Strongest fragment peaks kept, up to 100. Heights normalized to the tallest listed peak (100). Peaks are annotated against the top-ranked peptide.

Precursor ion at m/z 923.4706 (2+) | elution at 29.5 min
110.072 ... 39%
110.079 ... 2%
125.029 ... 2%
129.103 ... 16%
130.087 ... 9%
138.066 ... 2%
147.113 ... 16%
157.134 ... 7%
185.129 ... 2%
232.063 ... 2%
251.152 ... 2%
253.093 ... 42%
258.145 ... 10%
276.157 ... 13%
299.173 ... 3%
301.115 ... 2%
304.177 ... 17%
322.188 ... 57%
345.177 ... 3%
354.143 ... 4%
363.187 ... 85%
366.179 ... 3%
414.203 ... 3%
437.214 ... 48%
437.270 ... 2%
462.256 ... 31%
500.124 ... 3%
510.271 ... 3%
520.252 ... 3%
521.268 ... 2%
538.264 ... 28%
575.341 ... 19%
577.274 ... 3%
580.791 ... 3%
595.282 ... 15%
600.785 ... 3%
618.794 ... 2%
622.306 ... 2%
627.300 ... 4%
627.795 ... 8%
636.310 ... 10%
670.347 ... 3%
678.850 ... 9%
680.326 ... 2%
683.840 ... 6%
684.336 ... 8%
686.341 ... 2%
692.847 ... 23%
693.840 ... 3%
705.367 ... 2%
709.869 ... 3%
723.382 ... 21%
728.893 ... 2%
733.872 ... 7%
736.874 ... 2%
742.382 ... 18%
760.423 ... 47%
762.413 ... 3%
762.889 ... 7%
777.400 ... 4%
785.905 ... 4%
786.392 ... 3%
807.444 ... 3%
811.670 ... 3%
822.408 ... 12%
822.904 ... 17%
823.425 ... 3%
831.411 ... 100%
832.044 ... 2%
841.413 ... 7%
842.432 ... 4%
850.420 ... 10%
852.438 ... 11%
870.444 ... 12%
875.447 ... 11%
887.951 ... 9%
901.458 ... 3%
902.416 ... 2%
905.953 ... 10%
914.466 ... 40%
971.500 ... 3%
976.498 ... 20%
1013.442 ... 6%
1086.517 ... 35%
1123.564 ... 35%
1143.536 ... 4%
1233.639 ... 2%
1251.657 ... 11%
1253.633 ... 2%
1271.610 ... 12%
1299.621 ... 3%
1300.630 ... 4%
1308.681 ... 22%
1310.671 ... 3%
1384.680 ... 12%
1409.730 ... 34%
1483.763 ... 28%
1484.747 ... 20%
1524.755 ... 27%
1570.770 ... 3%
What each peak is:
147.113: y1 +K
276.157: y2 +Q(+0.98)
363.187: y3 +S
462.256: y4 +V
575.341: y5 +L
760.423: y7 +GQ
875.447: y8 +D
976.498: y9 +T
1123.564: y10 +F
1251.657: y11 +K
1308.681: y12 +G
1409.730: y13 +T
705.367: y13++
1524.755: y14 +D
762.889: y14++
831.411: y15++ +H
887.951: y16++ +L
185.129: b2 +AL
322.188: b3 +H
437.214: b4 +D
538.264: b5 +T
595.282: b6 +G
723.382: b7 +K
870.444: b8 +F
971.500: b9 +T
1086.517: b10 +D
1143.536: b11 +G
1271.610: b12 +Q
636.310: b12++
1384.680: b13 +L
692.847: b13++
1483.763: b14 +V
742.382: b14++
1570.770: b15 +S
785.905: b15++
850.420: b16++ +Q(+0.98)
129.103: y1-H2O
130.087: y1-NH3
258.145: y2-H2O
345.177: y3-H2O
1233.639: y11-H2O
822.408: y15-H2O++
822.904: y15-NH3++
304.177: b3-H2O
520.252: b5-H2O
577.274: b6-H2O
852.438: b8-H2O
627.300: b12-H2O++
627.795: b12-NH3++
683.840: b13-H2O++
684.336: b13-NH3++
733.872: b14-NH3++
841.413: b16-H2O++
157.134: a2
510.271: a5
914.466: precursor-H2O++
251.152: int(LH)
253.093: int(HD)
299.173: int(GQL)
301.115: int(DGQ)
354.143: int(HDT)
366.179: int(LHD)
110.072: imm(H)
First choice: ALHDTGKFTDGQLVSQ(+0.98)K
Reliability: confident, 99%
Elemental formula: C80H128N22O28 | Theoretical neutral mass: 1844.9268 Da | Precursor error: -0.1 ppm | Share of listed intensity explained: 89% | Backbone bonds with an ion: 16 of 16 | Source protein: Egl nine homolog 1 (EGLN1, Q9GZT9)

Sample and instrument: Organism of origin: Homo sapiens. Experimental condition: strain: HEK293T; medium: DMEM with 10% fetal calf serum and 2 mM glutamine; method: Q Exactive, HCD, label-free. Digestion was done with trypsin. Ion dissociation was performed by HCD.